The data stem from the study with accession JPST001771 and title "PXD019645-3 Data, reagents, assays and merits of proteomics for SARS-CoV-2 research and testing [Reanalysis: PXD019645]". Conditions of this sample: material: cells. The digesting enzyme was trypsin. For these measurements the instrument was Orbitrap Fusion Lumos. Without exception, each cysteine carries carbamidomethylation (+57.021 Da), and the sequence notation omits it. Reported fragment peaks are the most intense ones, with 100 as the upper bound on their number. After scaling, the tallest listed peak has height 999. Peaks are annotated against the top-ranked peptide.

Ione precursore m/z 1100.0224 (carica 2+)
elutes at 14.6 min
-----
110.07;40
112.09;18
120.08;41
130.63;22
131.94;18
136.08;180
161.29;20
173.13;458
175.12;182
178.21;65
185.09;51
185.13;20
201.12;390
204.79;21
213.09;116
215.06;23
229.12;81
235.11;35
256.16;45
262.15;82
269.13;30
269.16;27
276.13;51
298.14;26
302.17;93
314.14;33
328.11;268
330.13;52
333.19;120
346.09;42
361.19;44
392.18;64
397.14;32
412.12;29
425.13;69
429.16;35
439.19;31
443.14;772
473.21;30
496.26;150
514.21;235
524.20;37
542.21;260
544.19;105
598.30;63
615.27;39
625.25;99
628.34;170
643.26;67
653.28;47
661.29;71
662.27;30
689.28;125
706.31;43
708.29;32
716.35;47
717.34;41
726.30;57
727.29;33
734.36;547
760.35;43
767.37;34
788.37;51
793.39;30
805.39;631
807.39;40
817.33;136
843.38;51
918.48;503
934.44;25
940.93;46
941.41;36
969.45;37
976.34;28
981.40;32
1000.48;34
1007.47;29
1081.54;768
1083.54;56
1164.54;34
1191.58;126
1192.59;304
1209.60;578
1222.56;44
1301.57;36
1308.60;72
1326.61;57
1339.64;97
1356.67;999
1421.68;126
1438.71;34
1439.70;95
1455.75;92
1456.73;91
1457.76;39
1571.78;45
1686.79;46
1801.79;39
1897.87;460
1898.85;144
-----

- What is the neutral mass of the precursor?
  Take the m/z, subtract 1.00728, multiply what remains by 2, and you get 2198.030 Da.

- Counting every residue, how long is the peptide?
  19 residues.

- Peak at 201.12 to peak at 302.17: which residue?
  The gap equals 101.05 and corresponds to threonine (T), which has a residue mass of 101.05.

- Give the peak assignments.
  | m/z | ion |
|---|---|
| 175.12 | y1 +R |
| 262.15 | y2 +S |
| 333.19 | y3 +A |
| 496.26 | y4 +Y |
| 734.36 | y6 +HT |
| 805.39 | y7 +A |
| 918.48 | y8 +L |
| 1081.54 | y9 +Y |
| 1209.60 | y10 +Q |
| 1356.67 | y11 +F |
| 1455.75 | y12 +V |
| 1897.87 | y16 |
| 201.12 | b2 +SL |
| 302.17 | b3 +T |
| 969.45 | b17 2+ |
| 716.35 | y6-H2O |
| 717.34 | y6-NH3 |
| 788.37 | y7-NH3 |
| 1191.58 | y10-H2O |
| 1339.64 | y11-NH3 |
| 1438.71 | y12-NH3 |
| 940.93 | y16-NH3 2+ |
| 726.30 | b7-H2O |
| 173.13 | a2 |
| 185.09 | internal PD-CO |
| 185.13 | internal LA |
| 213.09 | internal PD |
| 235.11 | internal YA |
| 276.13 | internal FQ |
| 314.14 | internal TPD |
| 328.11 | internal PDD |
| 330.13 | internal DDV |
| 346.09 | internal DDD |
| 429.16 | internal TPDD |
| 439.19 | internal FQY |
| 443.14 | internal PDDD |
| 473.21 | internal AHTY |
| 542.21 | internal PDDDV |
| 689.28 | internal PDDDVF |
| 110.07 | immonium H |
| 112.09 | immonium R-NH3 |
| 120.08 | immonium F |
| 136.08 | immonium Y |

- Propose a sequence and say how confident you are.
  #1 SLTPDDDVFQYLAHTYASR, 0.99